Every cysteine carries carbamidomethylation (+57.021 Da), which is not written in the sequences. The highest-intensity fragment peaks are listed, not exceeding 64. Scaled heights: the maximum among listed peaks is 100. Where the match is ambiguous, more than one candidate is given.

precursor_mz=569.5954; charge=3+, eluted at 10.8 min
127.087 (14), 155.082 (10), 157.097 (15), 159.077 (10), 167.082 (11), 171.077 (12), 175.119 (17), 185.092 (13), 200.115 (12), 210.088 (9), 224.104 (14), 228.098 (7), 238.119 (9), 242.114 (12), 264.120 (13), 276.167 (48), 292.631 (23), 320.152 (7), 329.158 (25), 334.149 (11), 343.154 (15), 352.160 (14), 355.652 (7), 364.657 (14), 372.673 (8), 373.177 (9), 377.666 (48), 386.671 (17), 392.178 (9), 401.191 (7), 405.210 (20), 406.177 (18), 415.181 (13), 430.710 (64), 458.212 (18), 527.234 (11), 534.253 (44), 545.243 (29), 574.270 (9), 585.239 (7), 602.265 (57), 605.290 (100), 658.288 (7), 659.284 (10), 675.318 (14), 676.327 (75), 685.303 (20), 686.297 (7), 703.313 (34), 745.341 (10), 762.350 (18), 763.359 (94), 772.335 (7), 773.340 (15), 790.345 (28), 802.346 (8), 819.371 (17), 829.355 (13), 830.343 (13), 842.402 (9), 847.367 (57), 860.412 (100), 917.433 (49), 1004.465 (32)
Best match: [Carbamyl]-RGSGGSGTSGPSAAEETR 85%
Bonds covered: 15 of 17
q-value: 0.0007
Protein match: DUF1844 domain-containing protein (NITINOP_2229, A0A0S4KRV4)
Residues: 14-31
Species: Candidatus Nitrospira
Measured neutral mass: 1705.764 Da
Order not shown by the fragments: G2-G4
Annotation: internal GP-CO = 127.087 | internal GP = 155.082 | internal PS-CO = 157.097 | internal GT = 159.077 | internal PS-H2O = 167.082 | y1 = 175.119 | internal PS = 185.092 | b1 = 200.115 | internal SGP-H2O = 224.104 | internal SGP = 242.114 | b6-H2O 2+ = 264.120 | y2 = 276.167 | b7-H2O 2+ = 292.631 | b8-H2O 2+ = 343.154 | b8 2+ = 352.160 | y7-H2O 2+ = 373.177 | b9-H2O 2+ = 386.671 | b4 = 401.191 | y3 = 405.210 | b10-H2O 2+ = 415.181 | y8 2+ = 430.710 | b5 = 458.212 | b6-H2O = 527.234 | y4 = 534.253 | b6 = 545.243 | a7 = 574.270 | b7-NH3 = 585.239 | b7 = 602.265 | y5 = 605.290 | a8 = 675.318 | y6 = 676.327 | b8-H2O = 685.303 | b8 = 703.313 | a9 = 762.350 | y7 = 763.359 | b9-H2O = 772.335 | b9 = 790.345 | a10 = 819.371 | b10-H2O = 829.355 | b10-NH3 = 830.343 | y8-H2O = 842.402 | b10 = 847.367 | y8 = 860.412 | y9 = 917.433 | y10 = 1004.465

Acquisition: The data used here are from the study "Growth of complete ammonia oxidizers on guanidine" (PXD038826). Sample origin: Candidatus Nitrospira inopinata. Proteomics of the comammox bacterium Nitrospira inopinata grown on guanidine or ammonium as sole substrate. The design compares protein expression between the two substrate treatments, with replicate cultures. Proteolysis was carried out with trypsin. The peptide ions were fragmented by HCD; the mass spectrometer was Q Exactive HF.